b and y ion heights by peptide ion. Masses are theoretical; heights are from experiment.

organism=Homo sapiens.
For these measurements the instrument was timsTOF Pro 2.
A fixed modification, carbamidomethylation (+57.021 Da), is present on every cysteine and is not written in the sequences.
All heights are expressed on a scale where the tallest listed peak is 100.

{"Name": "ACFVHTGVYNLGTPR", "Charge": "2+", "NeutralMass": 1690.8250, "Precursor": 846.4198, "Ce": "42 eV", "mass": [379.143,430.241,478.212,615.271,716.318,820.431,976.521,1077.569,1214.628,1319.620,1460.765], "i": [100.0,49.0,70.6,65.0,32.9,14.0,65.0,68.6,59.4,15.4,40.6], "annotation": ["b3","y4","b4","b5","b6","y7","y9","y10","y11","b12","y13"]}

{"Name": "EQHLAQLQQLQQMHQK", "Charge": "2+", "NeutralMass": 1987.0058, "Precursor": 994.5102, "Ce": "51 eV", "mass": [395.167,412.230,508.251,543.271,579.289,671.329,707.347,799.388,912.472,1040.531,1076.548,1168.589,1281.673,1480.769,1593.853], "i": [39.0,25.5,52.5,70.2,78.0,70.2,16.3,48.2,41.8,50.3,43.3,100.0,44.0,32.6,7.8], "annotation": ["b3","y3","b4","y4","b5","y5","b6","y6","y7","y8","b9","y9","y10","y12","y13"]}

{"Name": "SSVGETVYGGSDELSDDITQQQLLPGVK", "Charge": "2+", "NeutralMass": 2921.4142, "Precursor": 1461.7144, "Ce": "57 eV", "mass": [400.255,660.320,754.482,823.383,937.426,1010.599,1139.485,1381.612,1541.817,1654.901], "i": [100.0,54.1,83.0,40.7,19.3,52.6,57.8,36.3,29.6,34.8], "annotation": ["y4","b7","y7","b8","b10","y9","b12","b14","y14","y15"]}

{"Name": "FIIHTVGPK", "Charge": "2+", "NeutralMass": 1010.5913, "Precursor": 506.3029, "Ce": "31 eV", "mass": [400.255,501.303,511.303,612.350,638.362,751.446,768.440,864.530], "i": [42.4,25.5,28.1,33.2,100.0,80.1,46.9,29.6], "annotation": ["y4","y5","b4","b5","y6","y7","b7","y8"]}